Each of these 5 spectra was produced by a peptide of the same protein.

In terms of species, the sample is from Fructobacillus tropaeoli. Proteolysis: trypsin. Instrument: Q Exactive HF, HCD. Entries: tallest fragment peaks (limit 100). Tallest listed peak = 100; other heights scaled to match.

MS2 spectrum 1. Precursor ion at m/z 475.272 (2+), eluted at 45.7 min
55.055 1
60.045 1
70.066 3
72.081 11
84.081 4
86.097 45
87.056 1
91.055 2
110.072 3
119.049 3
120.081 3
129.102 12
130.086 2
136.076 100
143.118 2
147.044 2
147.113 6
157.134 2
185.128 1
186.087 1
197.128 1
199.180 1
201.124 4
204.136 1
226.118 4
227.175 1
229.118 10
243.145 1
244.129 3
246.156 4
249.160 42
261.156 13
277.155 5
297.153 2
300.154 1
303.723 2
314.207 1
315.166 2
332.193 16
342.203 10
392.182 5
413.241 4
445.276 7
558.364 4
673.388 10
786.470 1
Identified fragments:
| m/z | ion |
|---|---|
| 147.113 | y1 |
| 261.156 | y2 |
| 332.193 | y3 |
| 445.276 | y4 |
| 558.364 | y5 |
| 673.388 | y6 |
| 786.470 | y7 |
| 277.155 | b2 |
| 392.182 | b3 |
| 129.102 | y1-H2O |
| 130.086 | y1-NH3 |
| 243.145 | y2-H2O |
| 244.129 | y2-NH3 |
| 315.166 | y3-NH3 |
| 249.160 | a2 |
| 157.134 | internal IA-CO |
| 185.128 | internal IA |
| 186.087 | internal AN |
| 199.180 | internal LI-CO |
| 201.124 | internal LD-CO |
| 227.175 | internal LI |
| 229.118 | internal LD |
| 342.203 | internal LDL |
| 413.241 | internal DLIA |
| 84.081 | imm(K-NH3) |
| 86.097 | imm(L/I) |
| 87.056 | imm(N) |
| 136.076 | imm(Y) |
Putative peptide: YLDLIANK
Match probability: 0.99

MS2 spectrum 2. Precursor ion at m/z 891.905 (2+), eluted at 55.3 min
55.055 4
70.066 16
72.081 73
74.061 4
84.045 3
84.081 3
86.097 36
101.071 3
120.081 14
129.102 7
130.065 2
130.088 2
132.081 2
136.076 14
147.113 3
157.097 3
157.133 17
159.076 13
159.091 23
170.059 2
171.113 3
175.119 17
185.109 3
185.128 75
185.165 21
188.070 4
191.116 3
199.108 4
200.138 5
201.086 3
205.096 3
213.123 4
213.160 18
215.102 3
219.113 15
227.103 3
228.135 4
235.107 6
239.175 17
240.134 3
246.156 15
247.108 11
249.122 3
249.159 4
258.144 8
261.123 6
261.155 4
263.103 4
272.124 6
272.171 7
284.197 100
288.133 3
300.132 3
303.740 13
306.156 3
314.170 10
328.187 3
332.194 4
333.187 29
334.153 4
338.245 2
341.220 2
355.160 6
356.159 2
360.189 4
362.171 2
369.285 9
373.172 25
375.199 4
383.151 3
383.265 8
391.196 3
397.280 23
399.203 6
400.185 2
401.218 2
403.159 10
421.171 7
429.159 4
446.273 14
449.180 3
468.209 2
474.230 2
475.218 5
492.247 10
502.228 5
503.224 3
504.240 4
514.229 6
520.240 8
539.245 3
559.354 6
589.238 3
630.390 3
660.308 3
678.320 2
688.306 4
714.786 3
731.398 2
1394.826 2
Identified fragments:
| m/z | ion |
|---|---|
| 175.119 | y1 |
| 246.156 | y2 |
| 375.199 | y3 |
| 504.240 | y4 |
| 539.245 | y9++ |
| 159.076 | b2 |
| 258.144 | b3 |
| 373.172 | b4 |
| 520.240 | b5 |
| 240.134 | b3-H2O |
| 355.160 | b4-H2O |
| 502.228 | b5-H2O |
| 688.306 | b6-H2O |
| 74.061 | a1 |
| 492.247 | a5 |
| 272.124 | internal GVD |
| 362.171 | internal VDF |
| 449.180 | internal DFW |
| 70.066 | imm(P) |
| 72.081 | imm(V) |
| 84.045 | imm(E-H2O) |
| 120.081 | imm(F) |
| 159.091 | imm(W) |
Putative peptide: TGVDFWPEM[Oxidation]TVEEAR
Match probability: 0.99
Probably mixed in: ALVIVDEGNQNALLSAR, charge 2, m/z 891.99; its peaks: b2 185.128, b3 284.197, y3 333.187, b4 397.280, y4 446.273, y5 559.354, y6 630.390

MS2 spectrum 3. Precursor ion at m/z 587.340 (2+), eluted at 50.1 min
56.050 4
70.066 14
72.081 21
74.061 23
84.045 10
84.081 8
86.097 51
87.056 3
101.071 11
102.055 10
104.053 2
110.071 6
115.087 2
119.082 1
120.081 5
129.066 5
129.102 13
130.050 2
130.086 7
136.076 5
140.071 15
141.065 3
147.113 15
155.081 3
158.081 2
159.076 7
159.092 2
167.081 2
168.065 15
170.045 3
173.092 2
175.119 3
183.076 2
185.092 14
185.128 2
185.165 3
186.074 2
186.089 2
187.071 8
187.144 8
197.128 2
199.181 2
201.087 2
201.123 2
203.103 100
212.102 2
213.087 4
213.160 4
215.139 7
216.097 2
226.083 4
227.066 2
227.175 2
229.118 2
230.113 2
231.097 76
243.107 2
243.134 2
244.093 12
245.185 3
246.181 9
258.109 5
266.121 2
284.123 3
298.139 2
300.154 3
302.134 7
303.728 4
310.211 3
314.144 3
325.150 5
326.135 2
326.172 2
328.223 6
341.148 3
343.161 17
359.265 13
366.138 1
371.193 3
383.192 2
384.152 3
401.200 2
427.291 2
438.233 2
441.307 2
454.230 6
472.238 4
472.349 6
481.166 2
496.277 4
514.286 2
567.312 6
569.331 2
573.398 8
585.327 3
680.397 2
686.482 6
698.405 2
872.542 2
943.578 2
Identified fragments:
| m/z | ion |
|---|---|
| 147.113 | y1 |
| 246.181 | y2 |
| 359.265 | y3 |
| 472.349 | y4 |
| 573.398 | y5 |
| 686.482 | y6 |
| 872.542 | y8 |
| 943.578 | y9 |
| 231.097 | b2 |
| 302.134 | b3 |
| 129.102 | y1-H2O |
| 130.086 | y1-NH3 |
| 213.087 | b2-H2O |
| 284.123 | b3-H2O |
| 341.148 | b4-H2O |
| 74.061 | a1 |
| 203.103 | a2 |
| 101.071 | internal AG-CO |
| 129.066 | internal AG |
| 159.076 | internal GE-CO |
| 173.092 | internal EA-CO |
| 183.076 | internal EA-H2O |
| 185.165 | internal LV-CO |
| 187.071 | internal GE |
| 187.144 | internal LT-CO |
| 197.128 | internal LT-H2O |
| 199.181 | internal IL-CO |
| 201.087 | internal EA |
| 213.160 | internal LV |
| 215.139 | internal LT |
| 227.175 | internal IL |
| 243.134 | internal EL |
| 258.109 | internal EAG |
| 300.154 | internal GEL |
| 310.211 | internal LTI-H2O |
| 328.223 | internal LTI |
| 371.193 | internal AGEL |
| 401.200 | internal GELT |
| 427.291 | internal TILV |
| 441.307 | internal LTIL |
| 72.081 | imm(V) |
| 84.045 | imm(E-H2O) |
| 84.081 | imm(K-NH3) |
| 86.097 | imm(L/I) |
| 102.055 | imm(E) |
Putative peptide: TEAGELTILVK
Match probability: 0.99

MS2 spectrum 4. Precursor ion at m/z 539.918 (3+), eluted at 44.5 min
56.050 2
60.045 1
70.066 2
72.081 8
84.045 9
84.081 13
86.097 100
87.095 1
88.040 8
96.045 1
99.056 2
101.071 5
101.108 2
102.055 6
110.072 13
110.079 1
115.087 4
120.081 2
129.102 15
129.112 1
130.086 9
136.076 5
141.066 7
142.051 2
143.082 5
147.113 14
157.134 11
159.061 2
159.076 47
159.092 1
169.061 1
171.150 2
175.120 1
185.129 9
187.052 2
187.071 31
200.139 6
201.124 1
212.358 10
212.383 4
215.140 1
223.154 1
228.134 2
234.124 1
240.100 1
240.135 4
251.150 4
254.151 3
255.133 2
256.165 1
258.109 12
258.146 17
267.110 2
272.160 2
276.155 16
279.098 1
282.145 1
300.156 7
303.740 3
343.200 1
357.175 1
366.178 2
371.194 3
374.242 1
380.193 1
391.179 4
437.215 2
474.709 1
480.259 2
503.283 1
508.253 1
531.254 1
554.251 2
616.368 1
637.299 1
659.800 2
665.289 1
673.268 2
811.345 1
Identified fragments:
| m/z | ion |
|---|---|
| 147.113 | y1 |
| 276.155 | y2 |
| 391.179 | y3 |
| 554.251 | y4 |
| 811.345 | y6 |
| 474.709 | y7++ |
| 531.254 | y8++ |
| 659.800 | y11++ |
| 187.071 | b2 |
| 300.156 | b3 |
| 371.194 | b4 |
| 129.102 | y1-H2O |
| 130.086 | y1-NH3 |
| 258.146 | y2-H2O |
| 665.289 | y5-NH3 |
| 169.061 | b2-H2O |
| 282.145 | b3-H2O |
| 88.040 | a1 |
| 159.076 | a2 |
| 272.160 | a3 |
| 343.200 | a4 |
| 115.087 | internal AA-CO |
| 143.082 | internal AA |
| 157.134 | internal AL-CO |
| 185.129 | internal AL |
| 223.154 | internal LH-CO |
| 240.100 | internal EQ-H2O |
| 251.150 | internal LH |
| 256.165 | internal ALA |
| 258.109 | internal EQ |
| 267.110 | internal HE |
| 279.098 | internal YD |
| 366.178 | internal DLH |
| 380.193 | internal LHE |
| 437.215 | internal ADLH |
| 508.253 | internal LHEQ |
| 84.045 | imm(E-H2O) |
| 84.081 | imm(K-NH3) |
| 86.097 | imm(L/I) |
| 101.071 | imm(Q) |
| 101.108 | imm(K) |
| 102.055 | imm(E) |
| 110.072 | imm(H) |
| 136.076 | imm(Y) |
Putative peptide: DALAADLHEQYDEK
Match probability: 0.99

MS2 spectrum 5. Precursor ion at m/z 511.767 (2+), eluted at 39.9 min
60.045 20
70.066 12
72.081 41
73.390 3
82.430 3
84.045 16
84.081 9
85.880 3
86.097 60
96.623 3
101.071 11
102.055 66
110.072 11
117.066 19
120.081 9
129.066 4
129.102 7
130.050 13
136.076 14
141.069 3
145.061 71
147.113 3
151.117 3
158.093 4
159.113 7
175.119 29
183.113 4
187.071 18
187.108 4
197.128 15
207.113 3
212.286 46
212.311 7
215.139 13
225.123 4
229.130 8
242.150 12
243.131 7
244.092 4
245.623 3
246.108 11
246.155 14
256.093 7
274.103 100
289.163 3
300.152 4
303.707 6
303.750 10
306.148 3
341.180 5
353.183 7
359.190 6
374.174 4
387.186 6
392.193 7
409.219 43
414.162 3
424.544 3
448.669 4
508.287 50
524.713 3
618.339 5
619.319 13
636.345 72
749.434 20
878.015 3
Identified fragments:
| m/z | ion |
|---|---|
| 175.119 | y1 |
| 246.155 | y2 |
| 409.219 | y3 |
| 508.287 | y4 |
| 636.345 | y5 |
| 749.434 | y6 |
| 145.061 | b2 |
| 274.103 | b3 |
| 387.186 | b4 |
| 158.093 | y1-NH3 |
| 229.130 | y2-NH3 |
| 392.193 | y3-NH3 |
| 619.319 | y5-NH3 |
| 256.093 | b3-H2O |
| 60.045 | a1 |
| 117.066 | a2 |
| 246.108 | a3 |
| 359.190 | a4 |
| 187.071 | internal GE |
| 242.150 | internal IQ |
| 72.081 | imm(V) |
| 84.045 | imm(E-H2O) |
| 86.097 | imm(L/I) |
| 101.071 | imm(Q) |
| 102.055 | imm(E) |
| 136.076 | imm(Y) |
Putative peptide: SGEIQVYAR
Match probability: 0.99

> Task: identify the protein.
Lysine--tRNA ligase (lysS, A0ABN9YSJ0).

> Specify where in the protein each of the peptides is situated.
DALAADLHEQYDEK (37-50), SGEIQVYAR (86-94), TEAGELTILVK (123-133), YLDLIANK (163-170), TGVDFWPEMTVEEAR (329-343).

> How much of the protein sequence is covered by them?
12% of the sequence (57 out of 495 residues).